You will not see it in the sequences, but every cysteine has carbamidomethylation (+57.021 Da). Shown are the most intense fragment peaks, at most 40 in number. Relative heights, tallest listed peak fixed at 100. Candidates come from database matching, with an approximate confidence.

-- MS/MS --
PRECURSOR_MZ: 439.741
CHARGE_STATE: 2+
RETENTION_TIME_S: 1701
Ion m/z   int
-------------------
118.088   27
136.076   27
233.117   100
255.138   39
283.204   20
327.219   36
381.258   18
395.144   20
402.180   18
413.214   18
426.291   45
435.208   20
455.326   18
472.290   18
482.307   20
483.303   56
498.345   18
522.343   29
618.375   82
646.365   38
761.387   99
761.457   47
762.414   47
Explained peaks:
mz,ion
118.088,y1
136.076,Y immonium
233.117,y2
327.219,b3
426.291,b4
435.208,y4-18
483.303,b5
618.375,a6
646.365,b6
761.387,b7
Leading candidate: RGIVGYDV (confidence 99%)
Mods: none
Chemical formula: C39H63N11O12
Explained intensity: 62%
Bonds covered: 5 of 7

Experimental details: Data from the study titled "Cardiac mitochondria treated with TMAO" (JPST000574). Material from Mus musculus was analysed. Recorded for this sample: run type: fraction series; material: cardiac mitochondria; extract: SDS-PAGE in-gel tryptic digest. The peptides come from proteins digested with trypsin. Data were collected on TripleTOF 5600.